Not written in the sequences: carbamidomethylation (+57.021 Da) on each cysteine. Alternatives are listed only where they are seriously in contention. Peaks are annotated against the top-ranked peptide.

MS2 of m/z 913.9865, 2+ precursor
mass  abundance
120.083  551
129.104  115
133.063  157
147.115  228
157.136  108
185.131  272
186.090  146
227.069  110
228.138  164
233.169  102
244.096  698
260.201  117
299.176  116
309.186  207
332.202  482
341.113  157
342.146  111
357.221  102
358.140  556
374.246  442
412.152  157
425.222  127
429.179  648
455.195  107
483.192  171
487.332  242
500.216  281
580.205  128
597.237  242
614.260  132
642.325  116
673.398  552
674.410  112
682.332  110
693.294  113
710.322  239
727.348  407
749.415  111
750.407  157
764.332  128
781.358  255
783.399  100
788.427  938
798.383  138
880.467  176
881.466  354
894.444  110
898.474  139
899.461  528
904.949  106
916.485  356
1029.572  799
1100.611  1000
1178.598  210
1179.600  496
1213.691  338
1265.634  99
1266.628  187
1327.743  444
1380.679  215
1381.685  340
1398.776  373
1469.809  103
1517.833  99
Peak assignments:
147.115,y(1) +K
260.201,y(2) +L
374.246,y(3) +N
487.332,y(4) +I
673.398,y(6) +GE
788.427,y(7) +N[Deamidated]
916.485,y(8) +Q
1029.572,y(9) +L
1100.611,y(10) +A
1213.691,y(11) +L
1327.743,y(12) +N
1398.776,y(13) +A
1469.809,y(14) +A
244.096,b(2) +DQ
358.140,b(3) +N
429.179,b(4) +A
500.216,b(5) +A
614.260,b(6) +N
727.348,b(7) +L
798.383,b(8) +A
129.104,y(1)-H2O
357.221,y(3)-NH3
898.474,y(8)-H2O
899.461,y(8)-NH3
227.069,b(2)-NH3
341.113,b(3)-NH3
412.152,b(4)-NH3
483.192,b(5)-NH3
597.237,b(6)-NH3
710.322,b(7)-NH3
781.358,b(8)-NH3
894.444,b(9)-NH3
157.136,internal-LA-CO
185.131,internal-LA
186.090,internal-NA
228.138,internal-NL
299.176,internal-ANL
Peptide call: DQNAANLALQN[Deamidated]GEINLK
Posterior probability: 0.90
PTMs: deamidation on N11 | Chemical formula: C76H127N23O29 | Monoisotopic mass: 1825.9170 Da | Mass error: +22.7 ppm | Bonds covered: 14 of 16 | Residues whose order the peaks leave open: D1-Q2, G12-E13

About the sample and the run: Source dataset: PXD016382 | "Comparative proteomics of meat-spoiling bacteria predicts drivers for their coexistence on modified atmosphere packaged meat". The sample: material: bacterial cells; medium: meat simulation medium; time: exponential growth phase. The proteins had been digested by trypsin. Fragment spectra were generated by HCD and measured on Q Exactive HF-X.